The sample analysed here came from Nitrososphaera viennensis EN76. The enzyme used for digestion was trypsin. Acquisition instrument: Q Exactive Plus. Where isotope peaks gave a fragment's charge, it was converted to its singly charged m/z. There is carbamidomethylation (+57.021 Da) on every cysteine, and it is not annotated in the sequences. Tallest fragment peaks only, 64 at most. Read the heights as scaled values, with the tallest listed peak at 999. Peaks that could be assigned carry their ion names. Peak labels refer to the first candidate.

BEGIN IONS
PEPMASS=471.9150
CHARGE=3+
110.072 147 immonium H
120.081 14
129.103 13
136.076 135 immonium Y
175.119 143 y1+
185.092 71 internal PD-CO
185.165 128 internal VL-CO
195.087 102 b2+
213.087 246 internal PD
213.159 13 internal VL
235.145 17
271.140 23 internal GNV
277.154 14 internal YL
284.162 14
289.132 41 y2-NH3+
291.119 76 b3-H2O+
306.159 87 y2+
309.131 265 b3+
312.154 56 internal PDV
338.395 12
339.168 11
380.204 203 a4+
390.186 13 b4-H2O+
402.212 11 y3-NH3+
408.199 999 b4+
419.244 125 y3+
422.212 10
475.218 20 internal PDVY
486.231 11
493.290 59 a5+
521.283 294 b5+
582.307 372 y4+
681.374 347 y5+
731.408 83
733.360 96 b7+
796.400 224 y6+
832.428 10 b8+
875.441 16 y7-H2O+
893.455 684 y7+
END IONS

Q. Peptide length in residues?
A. 12 amino acid residues.

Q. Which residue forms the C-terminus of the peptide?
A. Arginine (R)

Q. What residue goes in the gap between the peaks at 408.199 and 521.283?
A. The separation is 113.084, consistent with leucine or isoleucine (L/I) at residue mass 113.084.

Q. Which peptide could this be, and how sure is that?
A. HGNVLPDVYLMR
Confidence: very strong, 99%
Close rivals: n/a

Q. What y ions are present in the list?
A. y1, y2, y3, y4, y5, y6 and y7.

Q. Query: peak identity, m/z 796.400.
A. The m/z 796.400 peak is y6+, meaning the last 6 residues (DVYLMR), charge 1+.